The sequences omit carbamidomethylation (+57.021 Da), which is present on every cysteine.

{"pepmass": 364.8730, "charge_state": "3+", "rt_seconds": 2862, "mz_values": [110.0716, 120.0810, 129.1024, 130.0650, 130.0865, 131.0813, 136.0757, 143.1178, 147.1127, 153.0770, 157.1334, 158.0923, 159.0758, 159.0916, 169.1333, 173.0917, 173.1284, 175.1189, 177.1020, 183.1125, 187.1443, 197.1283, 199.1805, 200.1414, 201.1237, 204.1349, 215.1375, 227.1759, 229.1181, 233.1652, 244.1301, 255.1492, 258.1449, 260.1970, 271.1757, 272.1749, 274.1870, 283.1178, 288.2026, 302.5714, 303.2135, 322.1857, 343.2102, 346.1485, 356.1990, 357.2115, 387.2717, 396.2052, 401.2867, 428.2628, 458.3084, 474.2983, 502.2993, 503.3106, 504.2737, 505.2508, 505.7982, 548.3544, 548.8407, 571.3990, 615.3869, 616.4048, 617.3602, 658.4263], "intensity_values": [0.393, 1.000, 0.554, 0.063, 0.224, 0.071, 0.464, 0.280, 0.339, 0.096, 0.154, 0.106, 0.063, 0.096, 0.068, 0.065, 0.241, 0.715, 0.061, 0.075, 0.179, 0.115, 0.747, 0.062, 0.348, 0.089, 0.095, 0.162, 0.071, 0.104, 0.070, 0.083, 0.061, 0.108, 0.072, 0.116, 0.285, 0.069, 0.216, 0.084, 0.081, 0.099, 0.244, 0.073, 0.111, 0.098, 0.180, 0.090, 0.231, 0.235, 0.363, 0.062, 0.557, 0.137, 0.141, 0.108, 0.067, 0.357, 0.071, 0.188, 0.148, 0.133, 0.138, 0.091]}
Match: KEVFDSIVR (confidence 0.99)
PTMs: none | Molecular formula: C49H81N13O15 | Monoisotopic mass: 1091.5975 Da | Bonds covered: 7 of 8 | Protein match: Calcium-transporting ATPase sarcoplasmic/endoplasmic reticulum type (GEV33_013969, A0A8J6L6X5) | Taxon: Tenebrio molitor | Order taken from the database: K1-E2
Marked peaks: F immonium = 120.0810; y1 = 175.1189; y2 = 274.1870; y3 = 387.2717; b4 = 504.2737; y1-NH3 = 158.0923; b3 = 357.2115; b4-NH3++ = 244.1301; y4 = 474.2983; b2 = 258.1449

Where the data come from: Taxon: Tenebrio molitor. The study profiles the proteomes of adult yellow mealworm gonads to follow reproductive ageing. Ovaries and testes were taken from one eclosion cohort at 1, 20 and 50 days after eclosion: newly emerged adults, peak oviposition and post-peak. Sample details: material: ovary; time: 1 days post-eclosion. Proteolytic enzyme: trypsin. Mass spectrometer Q Exactive HF, fragmentation HCD.